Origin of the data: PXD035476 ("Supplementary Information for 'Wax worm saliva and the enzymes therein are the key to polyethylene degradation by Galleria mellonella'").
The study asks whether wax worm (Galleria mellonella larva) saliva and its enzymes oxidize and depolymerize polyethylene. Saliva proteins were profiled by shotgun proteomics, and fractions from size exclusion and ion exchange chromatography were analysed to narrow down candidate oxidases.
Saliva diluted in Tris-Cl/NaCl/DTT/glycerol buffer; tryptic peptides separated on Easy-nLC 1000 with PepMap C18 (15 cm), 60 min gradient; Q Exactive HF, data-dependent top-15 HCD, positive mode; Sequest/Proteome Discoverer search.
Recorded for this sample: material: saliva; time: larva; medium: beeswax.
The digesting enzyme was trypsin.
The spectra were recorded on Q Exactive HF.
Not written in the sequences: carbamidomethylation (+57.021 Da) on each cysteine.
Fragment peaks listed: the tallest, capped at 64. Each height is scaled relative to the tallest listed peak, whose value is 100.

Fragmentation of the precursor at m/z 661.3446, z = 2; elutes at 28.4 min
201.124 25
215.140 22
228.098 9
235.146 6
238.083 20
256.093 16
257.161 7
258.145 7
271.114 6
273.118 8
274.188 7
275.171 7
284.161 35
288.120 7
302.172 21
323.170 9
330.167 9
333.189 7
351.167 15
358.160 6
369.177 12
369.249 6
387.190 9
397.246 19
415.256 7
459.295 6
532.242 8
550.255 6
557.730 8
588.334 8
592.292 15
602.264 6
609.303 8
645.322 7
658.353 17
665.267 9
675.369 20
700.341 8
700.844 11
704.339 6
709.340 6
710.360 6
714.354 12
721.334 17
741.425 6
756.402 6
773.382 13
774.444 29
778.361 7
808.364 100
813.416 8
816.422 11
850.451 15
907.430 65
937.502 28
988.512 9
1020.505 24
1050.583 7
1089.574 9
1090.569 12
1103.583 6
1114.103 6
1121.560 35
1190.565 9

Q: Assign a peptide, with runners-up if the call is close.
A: SITLVSEQMGTR 99%

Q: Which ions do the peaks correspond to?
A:
y3	333.19
y5	592.29
y6	721.33
y7	808.36
y8	907.43
y10	1121.56
b2	201.12
b3	302.17
b4	415.26
b3-H2O	284.16
b4-H2O	397.25
IT internal	215.14

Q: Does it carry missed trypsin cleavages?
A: No site was missed.

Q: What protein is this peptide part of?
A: Zinc-type alcohol dehydrogenase-like protein SERP1785 isoform X1 (LOC113511096, A0A6J1WIS8), residues 294 to 305.

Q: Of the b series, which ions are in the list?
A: b2, b3 and b4.